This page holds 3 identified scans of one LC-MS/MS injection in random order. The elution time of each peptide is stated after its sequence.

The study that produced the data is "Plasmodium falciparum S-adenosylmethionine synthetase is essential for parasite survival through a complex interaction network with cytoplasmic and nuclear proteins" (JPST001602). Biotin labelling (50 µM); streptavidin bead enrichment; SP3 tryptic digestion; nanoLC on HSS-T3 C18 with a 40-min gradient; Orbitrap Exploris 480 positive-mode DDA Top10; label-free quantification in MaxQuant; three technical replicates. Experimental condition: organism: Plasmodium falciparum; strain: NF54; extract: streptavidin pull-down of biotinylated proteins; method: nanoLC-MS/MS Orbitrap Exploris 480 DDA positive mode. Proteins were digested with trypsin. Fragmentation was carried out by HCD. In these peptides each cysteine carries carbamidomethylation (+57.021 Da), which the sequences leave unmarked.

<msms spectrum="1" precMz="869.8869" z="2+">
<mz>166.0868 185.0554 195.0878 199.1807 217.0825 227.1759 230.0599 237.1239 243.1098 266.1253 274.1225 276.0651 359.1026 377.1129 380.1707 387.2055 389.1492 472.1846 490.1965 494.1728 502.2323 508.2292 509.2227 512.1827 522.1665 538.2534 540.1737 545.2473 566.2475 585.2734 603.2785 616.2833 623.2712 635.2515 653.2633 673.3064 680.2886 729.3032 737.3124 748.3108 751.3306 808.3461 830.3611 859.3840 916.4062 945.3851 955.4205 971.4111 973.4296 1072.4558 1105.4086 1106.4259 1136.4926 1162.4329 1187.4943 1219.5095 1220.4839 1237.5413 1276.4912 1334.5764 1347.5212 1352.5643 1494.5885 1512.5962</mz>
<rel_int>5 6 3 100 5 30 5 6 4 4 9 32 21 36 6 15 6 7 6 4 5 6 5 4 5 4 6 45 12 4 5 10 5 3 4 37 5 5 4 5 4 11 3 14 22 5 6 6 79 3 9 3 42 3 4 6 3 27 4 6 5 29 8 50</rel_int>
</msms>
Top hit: IICDTYGGWGAHGGGAF
Confidence: 0.99
Marked peaks: 166.0868 is y(1); 195.0878 is int(HG); 199.1807 is a(2); 217.0825 is int(DT); 227.1759 is b(2); 237.1239 is y(2); 243.1098 is int(GGGA); 266.1253 is int(GAH); 274.1225 is int(IC); 276.0651 is int(CD); 359.1026 is int(CDT-H2O); 377.1129 is int(CDT); 387.2055 is b(3); 389.1492 is int(ICD); 490.1965 is int(ICDT); 502.2323 is b(4); 540.1737 is int(CDTY); 545.2473 is y(6); 585.2734 is b(5)-H2O; 603.2785 is b(5); 616.2833 is y(7); 673.3064 is y(8); 859.3840 is y(9); 916.4062 is y(10); 973.4296 is y(11); 1136.4926 is y(12); 1237.5413 is y(13); 1352.5643 is y(14); 1494.5885 is y(15)-H2O; 1512.5962 is y(15)
RT (min): 30.9

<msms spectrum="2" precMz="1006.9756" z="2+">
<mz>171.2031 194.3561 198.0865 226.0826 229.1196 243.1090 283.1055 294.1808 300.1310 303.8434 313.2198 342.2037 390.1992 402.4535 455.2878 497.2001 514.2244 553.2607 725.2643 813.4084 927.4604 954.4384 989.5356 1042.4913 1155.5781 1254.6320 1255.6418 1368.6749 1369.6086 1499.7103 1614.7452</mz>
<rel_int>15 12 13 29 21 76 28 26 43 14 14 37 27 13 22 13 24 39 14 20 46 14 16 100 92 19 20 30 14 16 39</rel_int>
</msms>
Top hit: NQGVDMNVLN(+0.98)NYENLFK
Confidence: 0.85
Not ruled out: NQGVDMNVLNN(+0.98)YENLFK [0.10]
Marked peaks, taking the likeliest candidate: 226.0826 is b(2)-NH3; 229.1196 is int(LN(+0.98)); 243.1090 is b(2); 283.1055 is b(3)-NH3; 294.1808 is y(2); 300.1310 is b(3); 497.2001 is b(5)-NH3; 514.2244 is b(5); 813.4084 is y(6); 927.4604 is y(7); 954.4384 is b(9)-NH3; 1042.4913 is y(8); 1155.5781 is y(9); 1254.6320 is y(10); 1255.6418 is y(10) 13C; 1368.6749 is y(11); 1499.7103 is y(12); 1614.7452 is y(13)
RT (min): 36.6

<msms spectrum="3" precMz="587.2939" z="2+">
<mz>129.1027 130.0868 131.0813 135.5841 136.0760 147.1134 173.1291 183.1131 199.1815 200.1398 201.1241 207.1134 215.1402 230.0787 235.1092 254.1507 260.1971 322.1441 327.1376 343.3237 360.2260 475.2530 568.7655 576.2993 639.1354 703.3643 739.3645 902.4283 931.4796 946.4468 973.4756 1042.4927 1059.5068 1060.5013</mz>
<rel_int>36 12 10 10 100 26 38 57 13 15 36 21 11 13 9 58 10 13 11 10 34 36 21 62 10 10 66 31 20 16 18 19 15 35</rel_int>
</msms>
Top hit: LSAYYTN(+0.98)NVK
Confidence: 0.95
Marked peaks: 129.1027 is y(1)-H2O; 130.0868 is y(1)-NH3; 136.0760 is imm Y; 147.1134 is y(1); 173.1291 is a(2); 183.1131 is b(2)-H2O; 201.1241 is b(2); 207.1134 is int(AY-CO); 230.0787 is int(N(+0.98)N); 235.1092 is int(AY); 254.1507 is b(3)-H2O; 327.1376 is int(YY); 360.2260 is y(3); 475.2530 is y(4); 576.2993 is y(5); 739.3645 is y(6); 902.4283 is y(7); 973.4756 is y(8); 1042.4927 is y(9)-H2O; 1060.5013 is y(9)
RT (min): 20.3